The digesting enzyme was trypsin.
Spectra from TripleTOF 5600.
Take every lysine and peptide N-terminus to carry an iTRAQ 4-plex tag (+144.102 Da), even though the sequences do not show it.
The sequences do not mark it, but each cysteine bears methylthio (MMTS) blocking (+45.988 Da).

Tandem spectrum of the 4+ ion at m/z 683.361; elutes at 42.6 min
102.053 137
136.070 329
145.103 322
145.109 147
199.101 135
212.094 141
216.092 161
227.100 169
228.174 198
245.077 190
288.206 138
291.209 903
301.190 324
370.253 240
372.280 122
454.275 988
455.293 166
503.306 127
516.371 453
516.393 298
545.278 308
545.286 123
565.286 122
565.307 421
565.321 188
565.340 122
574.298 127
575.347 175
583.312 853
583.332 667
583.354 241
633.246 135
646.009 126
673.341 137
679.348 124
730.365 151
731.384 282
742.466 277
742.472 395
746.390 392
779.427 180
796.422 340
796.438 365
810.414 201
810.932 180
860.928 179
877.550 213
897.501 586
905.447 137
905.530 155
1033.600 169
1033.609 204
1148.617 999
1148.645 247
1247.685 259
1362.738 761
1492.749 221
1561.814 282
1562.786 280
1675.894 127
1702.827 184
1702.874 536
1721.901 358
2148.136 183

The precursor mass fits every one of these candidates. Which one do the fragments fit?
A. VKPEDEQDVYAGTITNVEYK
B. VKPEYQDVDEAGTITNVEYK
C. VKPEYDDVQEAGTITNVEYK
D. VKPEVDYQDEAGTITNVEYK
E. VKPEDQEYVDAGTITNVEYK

B, VKPEYQDVDEAGTITNVEYK. Matches (b and y ions) = 11 for A, 16 for B, 13 for C, 13 for D and 11 for E.

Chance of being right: 99%
Peak labels:
1148.617	b7
454.275	y2
291.209	y1
583.312	y3
1362.738	b9
1702.874	b13-H2O
516.371	b2
565.307	y3-H2O
742.472	b4
746.390	b10++
796.438	y5
1562.786	b11
1247.685	b8
370.253	internal-KP
810.414	b12++
245.077	internal-DE
2148.136	b17
860.928	b13++
227.100	internal-PE
1033.600	b6
905.530	b5
145.109	cleaved tag
673.341	b9-NH3++
633.246	internal-PEYQD